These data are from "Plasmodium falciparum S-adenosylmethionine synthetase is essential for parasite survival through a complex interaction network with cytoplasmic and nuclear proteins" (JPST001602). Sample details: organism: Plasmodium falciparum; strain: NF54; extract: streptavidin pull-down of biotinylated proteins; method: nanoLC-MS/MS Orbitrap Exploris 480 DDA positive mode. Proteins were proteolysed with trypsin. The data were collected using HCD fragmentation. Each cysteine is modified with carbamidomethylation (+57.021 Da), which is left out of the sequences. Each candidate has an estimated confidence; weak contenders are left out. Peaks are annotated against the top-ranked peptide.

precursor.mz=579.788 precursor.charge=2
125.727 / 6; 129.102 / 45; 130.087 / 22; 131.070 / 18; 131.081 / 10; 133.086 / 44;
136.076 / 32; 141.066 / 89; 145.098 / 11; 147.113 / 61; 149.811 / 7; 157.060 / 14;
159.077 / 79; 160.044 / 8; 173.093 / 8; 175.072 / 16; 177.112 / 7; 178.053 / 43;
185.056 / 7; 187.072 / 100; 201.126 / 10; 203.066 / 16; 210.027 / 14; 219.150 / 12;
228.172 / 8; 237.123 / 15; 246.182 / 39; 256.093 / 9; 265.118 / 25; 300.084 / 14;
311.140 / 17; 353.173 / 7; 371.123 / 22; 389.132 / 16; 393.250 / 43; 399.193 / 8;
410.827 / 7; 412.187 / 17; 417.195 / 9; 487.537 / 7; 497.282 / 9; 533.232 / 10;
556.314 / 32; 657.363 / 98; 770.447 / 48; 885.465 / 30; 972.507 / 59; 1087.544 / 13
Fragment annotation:
mz,ion
147.113,y1
246.182,y2
393.250,y3
556.314,y4
657.363,y5
770.447,y6
885.465,y7
972.507,y8
187.072,b2
389.132,b4
129.102,y1-H2O
130.087,y1-NH3
228.172,y2-H2O
256.093,b3-H2O
371.123,b4-H2O
159.077,a2
175.072,internal DS-CO
185.056,internal DS-H2O
203.066,internal DS
237.123,internal TY-CO
265.118,internal TY
311.140,internal YF
412.187,internal TYF
136.076,immonium Y
Best candidate: ADSDITYFVK (high)
PTMs: none
Chemical formula: C53H79N11O18
Monoisotopic mass: 1157.5605 Da
Matched intensity: 69%
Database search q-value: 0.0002
Precursor neutral mass: 1157.561 Da